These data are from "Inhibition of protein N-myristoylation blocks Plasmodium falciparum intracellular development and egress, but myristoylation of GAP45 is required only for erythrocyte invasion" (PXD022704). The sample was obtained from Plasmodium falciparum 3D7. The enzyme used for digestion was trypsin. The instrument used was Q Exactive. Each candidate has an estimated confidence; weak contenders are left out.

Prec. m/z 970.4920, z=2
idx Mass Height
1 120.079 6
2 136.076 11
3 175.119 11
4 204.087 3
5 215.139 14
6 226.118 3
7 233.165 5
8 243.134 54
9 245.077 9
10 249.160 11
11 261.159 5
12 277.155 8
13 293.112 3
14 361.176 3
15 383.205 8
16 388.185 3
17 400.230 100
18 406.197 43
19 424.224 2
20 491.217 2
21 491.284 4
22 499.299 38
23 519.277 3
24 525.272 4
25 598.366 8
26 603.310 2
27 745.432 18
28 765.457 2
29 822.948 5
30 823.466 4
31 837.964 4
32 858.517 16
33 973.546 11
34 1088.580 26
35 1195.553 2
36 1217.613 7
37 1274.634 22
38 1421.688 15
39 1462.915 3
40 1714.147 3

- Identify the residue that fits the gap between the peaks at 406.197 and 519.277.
  gap=113.080; residue=leucine or isoleucine (L/I); residue mass=113.084

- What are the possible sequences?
  IEYLFGEN[+0.9840]DIFVVPQR
Assignment confidence: high, 99%

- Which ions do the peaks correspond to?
  imm(F) = 120.079 | imm(Y) = 136.076 | y1 = 175.119 | a2 = 215.139 | internal-PQ = 226.118 | internal-LF-28 = 233.165 | b2 = 243.134 | internal-EN[+0.9840] = 245.077 | internal-YL-28 = 249.160 | internal-LF = 261.159 | internal-YL = 277.155 | internal-EY = 293.112 | y3-17 = 383.205 | b3-18 = 388.185 | y3 = 400.230 | b3 = 406.197 | internal-YLF = 424.224 | internal-N[+0.9840]DIF = 491.217 | a4 = 491.284 | y4 = 499.299 | b4 = 519.277 | y5 = 598.366 | y6 = 745.432 | y7 = 858.517 | y8 = 973.546 | y9 = 1088.580 | b10 = 1195.553 | y10 = 1217.613 | y11 = 1274.634

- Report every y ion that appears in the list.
  y1, y3, y4, y5, y6, y7, y8, y9, y10 and y11.

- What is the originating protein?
  Merozoite surface protein P92 (PF92, Q8ID66), residues 639 to 654.

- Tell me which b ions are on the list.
  b2, b3, b4 and b10.

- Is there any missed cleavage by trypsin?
  Missed cleavages: none.